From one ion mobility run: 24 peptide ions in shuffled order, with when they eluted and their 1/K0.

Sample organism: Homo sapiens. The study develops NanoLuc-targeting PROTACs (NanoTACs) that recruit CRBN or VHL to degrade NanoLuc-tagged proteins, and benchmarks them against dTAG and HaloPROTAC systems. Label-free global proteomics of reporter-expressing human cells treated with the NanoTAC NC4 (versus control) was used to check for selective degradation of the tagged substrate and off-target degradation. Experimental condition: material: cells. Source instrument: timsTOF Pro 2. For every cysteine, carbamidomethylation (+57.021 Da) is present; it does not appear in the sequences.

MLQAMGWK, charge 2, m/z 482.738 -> 1/K0 0.780, RT 63.7 min
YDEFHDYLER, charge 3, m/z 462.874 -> 1/K0 0.768, RT 64.2 min
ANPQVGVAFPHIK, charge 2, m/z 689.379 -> 1/K0 1.004, RT 65.4 min
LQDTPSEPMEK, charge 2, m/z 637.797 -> 1/K0 0.905, RT 42.9 min
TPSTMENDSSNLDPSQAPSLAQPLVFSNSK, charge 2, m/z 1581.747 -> 1/K0 1.430, RT 93.7 min
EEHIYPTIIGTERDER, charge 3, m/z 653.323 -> 1/K0 0.920, RT 59.3 min
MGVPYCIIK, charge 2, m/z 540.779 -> 1/K0 0.818, RT 75.0 min
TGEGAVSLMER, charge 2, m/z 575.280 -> 1/K0 0.865, RT 54.1 min
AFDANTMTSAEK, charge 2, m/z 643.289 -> 1/K0 0.908, RT 48.8 min
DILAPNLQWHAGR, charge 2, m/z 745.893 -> 1/K0 0.974, RT 78.0 min
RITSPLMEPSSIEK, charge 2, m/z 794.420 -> 1/K0 0.998, RT 61.7 min
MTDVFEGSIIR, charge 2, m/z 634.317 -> 1/K0 0.896, RT 82.7 min
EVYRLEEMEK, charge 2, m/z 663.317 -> 1/K0 0.936, RT 50.9 min
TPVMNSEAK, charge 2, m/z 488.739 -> 1/K0 0.796, RT 14.3 min
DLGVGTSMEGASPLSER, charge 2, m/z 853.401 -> 1/K0 1.047, RT 79.3 min
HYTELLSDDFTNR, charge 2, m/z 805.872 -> 1/K0 1.013, RT 69.1 min
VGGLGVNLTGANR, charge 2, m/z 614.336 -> 1/K0 0.889, RT 62.1 min
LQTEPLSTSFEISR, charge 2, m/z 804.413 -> 1/K0 1.035, RT 80.5 min
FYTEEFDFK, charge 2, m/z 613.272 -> 1/K0 0.896, RT 82.2 min
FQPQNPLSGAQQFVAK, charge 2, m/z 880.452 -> 1/K0 1.113, RT 85.1 min
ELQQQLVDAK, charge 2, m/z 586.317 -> 1/K0 0.898, RT 48.2 min
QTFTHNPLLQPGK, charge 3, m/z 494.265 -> 1/K0 0.777, RT 54.1 min
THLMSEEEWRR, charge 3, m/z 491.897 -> 1/K0 0.764, RT 43.5 min
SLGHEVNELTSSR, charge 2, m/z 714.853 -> 1/K0 0.959, RT 49.7 min